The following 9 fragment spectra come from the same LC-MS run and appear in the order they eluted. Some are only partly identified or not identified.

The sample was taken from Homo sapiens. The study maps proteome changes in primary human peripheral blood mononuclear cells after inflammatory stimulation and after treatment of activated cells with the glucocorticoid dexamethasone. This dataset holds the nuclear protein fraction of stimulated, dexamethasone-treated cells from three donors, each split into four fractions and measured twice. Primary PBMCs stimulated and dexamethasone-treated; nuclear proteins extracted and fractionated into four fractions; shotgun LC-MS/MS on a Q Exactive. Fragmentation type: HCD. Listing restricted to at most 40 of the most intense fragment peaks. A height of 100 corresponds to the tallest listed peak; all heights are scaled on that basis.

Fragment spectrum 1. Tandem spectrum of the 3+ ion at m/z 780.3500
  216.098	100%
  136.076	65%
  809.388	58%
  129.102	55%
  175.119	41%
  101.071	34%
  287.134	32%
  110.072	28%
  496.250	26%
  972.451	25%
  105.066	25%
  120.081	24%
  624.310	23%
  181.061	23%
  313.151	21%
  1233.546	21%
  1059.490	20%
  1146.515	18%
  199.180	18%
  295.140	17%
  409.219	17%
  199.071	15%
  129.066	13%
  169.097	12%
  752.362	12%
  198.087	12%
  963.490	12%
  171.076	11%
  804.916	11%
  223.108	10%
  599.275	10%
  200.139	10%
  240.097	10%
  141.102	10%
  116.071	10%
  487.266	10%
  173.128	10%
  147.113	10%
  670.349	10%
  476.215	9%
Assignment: SQAPSQYSQQSSSYGQQSSFR picked at isotope +1, probable
Share of listed intensity explained: 69%
Neutral mass: 2338.028 Da (M+1 peak)
Ions assigned: y1 (175.119); y3 (409.219); y4 (496.250); y5 (624.310); y6 (752.362); y7 (809.388); y8 (972.451); y9 (1059.490); y10 (1146.515); y11 (1233.546); b2 (216.098); b3 (287.134); b6 (599.275); b2-H2O (198.087); b2-NH3 (199.071); internal AP-CO (141.102); internal AP (169.097); internal PSQ-H2O (295.140); internal PSQ (313.151); internal PSQY (476.215); imm(Q) (101.071); imm(F) (120.081); imm(Y) (136.076)

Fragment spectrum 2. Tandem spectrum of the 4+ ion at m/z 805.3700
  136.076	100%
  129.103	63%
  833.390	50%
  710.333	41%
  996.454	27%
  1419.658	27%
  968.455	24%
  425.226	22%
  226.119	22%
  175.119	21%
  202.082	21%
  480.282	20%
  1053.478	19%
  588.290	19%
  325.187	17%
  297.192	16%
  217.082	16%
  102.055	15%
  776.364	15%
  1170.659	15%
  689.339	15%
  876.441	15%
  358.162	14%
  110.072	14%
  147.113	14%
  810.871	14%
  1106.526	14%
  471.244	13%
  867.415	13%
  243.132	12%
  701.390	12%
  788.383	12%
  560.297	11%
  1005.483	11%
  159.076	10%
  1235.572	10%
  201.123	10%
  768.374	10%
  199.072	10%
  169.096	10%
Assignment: RGPNYTSGYGTNSELSNPSETESERKDEL picked at isotope +1, probable
Share of listed intensity explained: 68%
Neutral mass: 3217.451 Da (M+1 peak)
Ions assigned: y7 (876.441); y8 (1005.483); y9 (1106.526); y10 (1235.572); y12 (1419.658); y12 2+ (710.333); y14 2+ (810.871); y15 2+ (867.415); b4 (425.226); b5 (588.290); b6 (689.339); b7 (776.364); b8 (833.390); b9 (996.454); b10 (1053.478); y2-H2O (243.132); y3-H2O (358.162); a5 (560.297); a9 (968.455); internal GT (159.076); internal SE-H2O (199.072); internal LS (201.123); internal NS (202.082); internal SE (217.082); imm(E) (102.055); imm(Y) (136.076)
Probable second peptide in the scan: PAGVLGAVNKPLSATGR (2+), giving b2 (169.096); y1 (175.119); b3 (226.119); b4 (325.187); y7 (701.390); y12 (1170.659)

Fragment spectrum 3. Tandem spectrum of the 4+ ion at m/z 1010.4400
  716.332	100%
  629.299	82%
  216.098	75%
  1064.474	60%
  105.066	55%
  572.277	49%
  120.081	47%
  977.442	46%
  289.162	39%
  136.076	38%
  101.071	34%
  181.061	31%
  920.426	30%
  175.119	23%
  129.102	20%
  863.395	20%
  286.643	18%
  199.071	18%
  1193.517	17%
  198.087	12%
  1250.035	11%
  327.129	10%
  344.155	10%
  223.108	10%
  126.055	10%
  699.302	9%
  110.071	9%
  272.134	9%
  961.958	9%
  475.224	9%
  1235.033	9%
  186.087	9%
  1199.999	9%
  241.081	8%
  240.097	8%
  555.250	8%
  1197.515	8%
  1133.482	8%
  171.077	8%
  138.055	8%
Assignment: SQQSSSYGQQSSFRQDHPSSMGVYGQESGGFSGPGENR picked at isotope +1, probable
Share of listed intensity explained: 79%
Neutral mass: 4037.731 Da (M+1 peak)
Ions assigned: y1 (175.119); y2 (289.162); y4 (475.224); y5 (572.277); y5 2+ (286.643); y6 (629.299); y7 (716.332); y8 (863.395); y9 (920.426); y10 (977.442); y11 (1064.474); y12 (1193.517); b2 (216.098); b3 (344.155); y2-NH3 (272.134); y5-NH3 (555.250); y7-NH3 (699.302); b2-H2O (198.087); b2-NH3 (199.071); b3-NH3 (327.129); internal GQ (186.087); imm(Q) (101.071); imm(H) (110.071); imm(F) (120.081); imm(Y) (136.076)

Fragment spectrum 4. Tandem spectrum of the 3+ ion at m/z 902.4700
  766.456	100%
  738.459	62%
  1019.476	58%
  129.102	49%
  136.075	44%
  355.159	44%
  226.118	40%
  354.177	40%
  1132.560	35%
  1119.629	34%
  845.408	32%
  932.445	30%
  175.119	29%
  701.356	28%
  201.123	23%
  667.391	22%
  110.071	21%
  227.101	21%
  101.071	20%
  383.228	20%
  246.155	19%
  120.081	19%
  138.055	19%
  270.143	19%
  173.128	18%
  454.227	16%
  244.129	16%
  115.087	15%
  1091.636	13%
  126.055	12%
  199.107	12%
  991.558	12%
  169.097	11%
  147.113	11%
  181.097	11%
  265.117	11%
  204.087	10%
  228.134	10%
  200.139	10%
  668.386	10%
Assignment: RGAAPTLVPQQPEQVLSSGSPAASEAR picked at isotope +1, favoured; alternatively RGAAPTLVPQQPEQ[+0.9840]VLSSGSPAASEAR, outside chance
Neutral mass: 2704.388 Da (M+1 peak)
Ions assigned for the first candidate: y1 (175.119); y2 (246.155); y7 (701.356); y9 (845.408); y10 (932.445); y11 (1019.476); y12 (1132.560); b7 (667.391); b8 (766.456); b10 (991.558); b11 (1119.629); a8 (738.459); a11 (1091.636); internal APT (270.143); internal PQQ (354.177); internal QPE (355.159); internal APTL (383.228); internal PEQV (454.227); imm(Q) (101.071)

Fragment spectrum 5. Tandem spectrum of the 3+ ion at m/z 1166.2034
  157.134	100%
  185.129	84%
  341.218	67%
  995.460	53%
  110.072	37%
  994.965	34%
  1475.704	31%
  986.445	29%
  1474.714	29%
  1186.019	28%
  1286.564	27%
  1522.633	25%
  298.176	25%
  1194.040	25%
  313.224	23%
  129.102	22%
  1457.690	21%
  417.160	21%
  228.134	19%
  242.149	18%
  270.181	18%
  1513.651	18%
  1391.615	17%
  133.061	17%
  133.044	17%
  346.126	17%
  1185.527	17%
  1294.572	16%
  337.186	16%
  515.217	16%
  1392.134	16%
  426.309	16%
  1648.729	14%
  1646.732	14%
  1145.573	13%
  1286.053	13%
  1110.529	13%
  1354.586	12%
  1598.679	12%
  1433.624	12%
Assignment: ALVGIC[+57.0215]TGHSNPGEDARDGDAEEVRELGTVEEN, probable
Precursor error: +2.2 ppm
Share of listed intensity explained: 75%
Neutral mass: 3495.588 Da
Ions assigned: y1 (133.061); y10 (1145.573); y13 (1474.714); y15 (1646.732); y18 2+ (994.965); y22 2+ (1194.040); y24 2+ (1294.572); y26 2+ (1391.615); b2 (185.129); b4 (341.218); b11 (1110.529); y13-NH3 (1457.690); y18-NH3 2+ (986.445); y22-NH3 2+ (1185.527); y24-NH3 2+ (1286.053); y25-NH3 2+ (1354.586); y27-NH3 2+ (1433.624); y28-NH3 2+ (1513.651); y30-NH3 2+ (1598.679); a2 (157.134); a4 (313.224); internal LVG (270.181); imm(H) (110.072); imm(C(cam)) (133.044); y18 2+ 13C (995.460); y22-NH3 2+ 13C (1186.019); y24-NH3 2+ 13C (1286.564)

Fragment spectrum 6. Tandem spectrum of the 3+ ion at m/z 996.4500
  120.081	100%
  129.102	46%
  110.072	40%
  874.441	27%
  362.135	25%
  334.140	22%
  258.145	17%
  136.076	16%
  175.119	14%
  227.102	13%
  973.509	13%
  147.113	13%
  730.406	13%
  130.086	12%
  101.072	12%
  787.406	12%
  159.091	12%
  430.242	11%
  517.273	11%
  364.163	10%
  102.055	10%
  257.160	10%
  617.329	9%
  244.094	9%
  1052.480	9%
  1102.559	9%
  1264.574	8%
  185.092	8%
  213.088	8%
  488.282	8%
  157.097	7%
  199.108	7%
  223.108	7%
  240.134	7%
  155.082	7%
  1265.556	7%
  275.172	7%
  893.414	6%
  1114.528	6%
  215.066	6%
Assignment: SPGSGNARPNNPDWGTFEEVSGNVSPGTR picked at isotope +1, outside chance; alternatively SPGSGNARPN[+0.9840]NPDWGTFEEVSGNVSPGTR, outside chance; alternatively SPGSGNARPNN[+0.9840]PDWGTFEEVSGNVSPGTR, outside chance; alternatively SPGSGN[+0.9840]ARPNNPDWGTFEEVSGNVSPGTR, outside chance
Neutral mass: 2986.328 Da (M+1 peak)
Ions assigned for the first candidate: y1 (175.119); y4 (430.242); y5 (517.273); y8 (787.406); y9 (874.441); y10 (973.509); y11 (1102.559); b2 (185.092); b11 (1052.480); b13 (1264.574); a2 (157.097); internal PG (155.082); internal PD (213.088); imm(E) (102.055); imm(F) (120.081); imm(W) (159.091)

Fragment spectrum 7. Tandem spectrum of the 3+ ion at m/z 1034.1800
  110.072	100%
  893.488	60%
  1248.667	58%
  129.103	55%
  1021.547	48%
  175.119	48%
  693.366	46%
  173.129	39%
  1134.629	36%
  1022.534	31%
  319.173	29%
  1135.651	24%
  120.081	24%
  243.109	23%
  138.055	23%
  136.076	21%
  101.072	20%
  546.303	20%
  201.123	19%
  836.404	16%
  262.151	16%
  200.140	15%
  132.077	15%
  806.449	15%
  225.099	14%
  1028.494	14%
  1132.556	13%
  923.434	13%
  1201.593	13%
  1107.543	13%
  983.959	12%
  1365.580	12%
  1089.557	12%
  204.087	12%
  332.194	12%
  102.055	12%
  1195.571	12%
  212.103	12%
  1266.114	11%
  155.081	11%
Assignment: SLNQQGAHSALSSASTSSHNLQSIFNIGSR picked at isotope +1, probable
Share of listed intensity explained: 69%
Neutral mass: 3099.518 Da (M+1 peak)
Ions assigned: y1 (175.119); y2 (262.151); y3 (319.173); y5 (546.303); y6 (693.366); y7 (806.449); y8 (893.488); y9 (1021.547); y10 (1134.629); y11 (1248.667); y22 2+ (1132.556); b2 (201.123); b8 (836.404); b9 (923.434); b11 (1107.543); b11-H2O (1089.557); b24-NH3 2+ (1195.571); a2 (173.129); internal HS (225.099); internal NQ (243.109); imm(Q) (101.072); imm(H) (110.072); imm(F) (120.081)

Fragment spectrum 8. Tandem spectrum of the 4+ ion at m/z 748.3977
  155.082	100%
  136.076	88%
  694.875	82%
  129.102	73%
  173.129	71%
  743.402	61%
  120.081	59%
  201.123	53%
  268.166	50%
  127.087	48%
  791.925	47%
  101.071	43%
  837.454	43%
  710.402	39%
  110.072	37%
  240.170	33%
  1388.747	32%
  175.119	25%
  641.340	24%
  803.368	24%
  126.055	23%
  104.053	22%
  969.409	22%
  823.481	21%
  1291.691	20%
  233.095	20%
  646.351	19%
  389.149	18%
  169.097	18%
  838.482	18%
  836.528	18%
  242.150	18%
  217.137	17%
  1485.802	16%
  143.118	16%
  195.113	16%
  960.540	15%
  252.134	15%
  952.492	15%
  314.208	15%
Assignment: MLQQSTNPAPGILGPPPPSFHLGGPAVGPR, probable
Precursor error: +0.7 ppm
Share of listed intensity explained: 46%
Neutral mass: 2989.562 Da
Ions assigned: y1 (175.119); y8 (710.402); y9 (823.481); y10 (960.540); y13 (1291.691); y13 2+ (646.351); y14 (1388.747); y14 2+ (694.875); y15 (1485.802); y15 2+ (743.402); y16 2+ (791.925); b7 (803.368); a2 (217.137); internal GPP (252.134); internal PGI (268.166); imm(Q) (101.071); imm(M) (104.053); imm(H) (110.072); imm(F) (120.081)

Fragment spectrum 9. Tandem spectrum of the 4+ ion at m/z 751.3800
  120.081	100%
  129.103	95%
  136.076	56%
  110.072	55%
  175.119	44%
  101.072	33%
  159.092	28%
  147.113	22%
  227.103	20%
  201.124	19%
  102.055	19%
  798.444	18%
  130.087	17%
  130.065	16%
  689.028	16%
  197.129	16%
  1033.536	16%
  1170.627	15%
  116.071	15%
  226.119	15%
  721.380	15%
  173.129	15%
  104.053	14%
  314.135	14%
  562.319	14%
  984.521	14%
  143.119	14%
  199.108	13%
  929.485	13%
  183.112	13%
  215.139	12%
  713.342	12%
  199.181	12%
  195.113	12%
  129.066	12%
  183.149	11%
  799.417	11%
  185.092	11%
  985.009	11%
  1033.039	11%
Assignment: GAPESSALQPPPQSSEGLVGALMHVMQKR, probable
Precursor error: -6.8 ppm
Share of listed intensity explained: 39%
Neutral mass: 3001.491 Da
Ions assigned: y1 (175.119); y4 (562.319); y6 (798.444); y7 (929.485); y10 (1170.627); y18 2+ (984.521); y19 2+ (1033.039); y19 3+ (689.028); y20 3+ (721.380); b2 (129.066); b3 (226.119); b8 (713.342); a2 (101.072); internal PES (314.135); imm(E) (102.055); imm(M) (104.053); imm(H) (110.072); y19 2+ 13C (1033.536)